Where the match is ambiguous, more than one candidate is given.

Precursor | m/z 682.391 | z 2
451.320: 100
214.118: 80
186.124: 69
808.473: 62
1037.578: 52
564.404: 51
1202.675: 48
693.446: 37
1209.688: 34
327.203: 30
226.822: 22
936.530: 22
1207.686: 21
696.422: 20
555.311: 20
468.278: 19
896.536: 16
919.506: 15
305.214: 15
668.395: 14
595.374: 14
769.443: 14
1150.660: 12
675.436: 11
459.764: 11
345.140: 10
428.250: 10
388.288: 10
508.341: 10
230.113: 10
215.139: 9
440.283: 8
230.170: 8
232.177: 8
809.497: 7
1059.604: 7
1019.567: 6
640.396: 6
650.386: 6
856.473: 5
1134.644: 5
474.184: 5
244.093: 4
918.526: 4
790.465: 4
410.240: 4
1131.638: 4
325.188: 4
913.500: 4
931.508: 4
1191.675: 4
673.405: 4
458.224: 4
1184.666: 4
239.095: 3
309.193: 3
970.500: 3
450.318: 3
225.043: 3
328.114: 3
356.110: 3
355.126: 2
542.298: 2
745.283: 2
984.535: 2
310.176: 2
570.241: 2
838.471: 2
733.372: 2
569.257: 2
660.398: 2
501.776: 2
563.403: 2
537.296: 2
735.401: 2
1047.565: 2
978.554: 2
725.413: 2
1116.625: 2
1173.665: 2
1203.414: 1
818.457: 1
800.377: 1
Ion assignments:
m/z 451.320: y(1)+ +K[TMTpro]
m/z 564.404: y(2)+ +L
m/z 693.446: y(3)+ +E
m/z 808.473: y(4)+ +D
m/z 936.530: y(5)+ +Q
m/z 1037.578: y(6)+ +T
m/z 1150.660: y(7)+ +I
m/z 214.118: b(2)+ +NV
m/z 327.203: b(3)+ +I
m/z 428.250: b(4)+ +T
m/z 800.377: b(7)+ +QDE
m/z 675.436: y(3)-H2O+
m/z 790.465: y(4)-H2O+
m/z 918.526: y(5)-H2O+
m/z 919.506: y(5)-NH3+
m/z 459.764: y(5)-H2O++
m/z 1019.567: y(6)-H2O+
m/z 309.193: b(3)-H2O+
m/z 310.176: b(3)-NH3+
m/z 410.240: b(4)-H2O+
m/z 186.124: a(2)+
m/z 215.139: IT internal
m/z 230.113: TQ internal
m/z 244.093: QD internal
m/z 345.140: TQD internal
m/z 458.224: ITQD internal
m/z 474.184: TQDE internal
m/z 305.214: cleaved tag
Proposed peptide: NVITQDELK[TMTpro] - 99%
PTMs: a TMTpro tag on K9
Monoisotopic mass: 1362.7679 Da
Share of listed intensity explained: 62%
Bonds covered: 7 of 8
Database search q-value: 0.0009
Protein: Acyl-coenzyme A dehydrogenase (Bd2174, Q6ML47)
Location: 780-788
Organism: Bdellovibrio bacteriovorus
Measured neutral mass: 1362.767 Da
Stretches of unproven order: N1-V2

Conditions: Proteins were digested with trypsin. The instrument in this experiment was Orbitrap Fusion Lumos.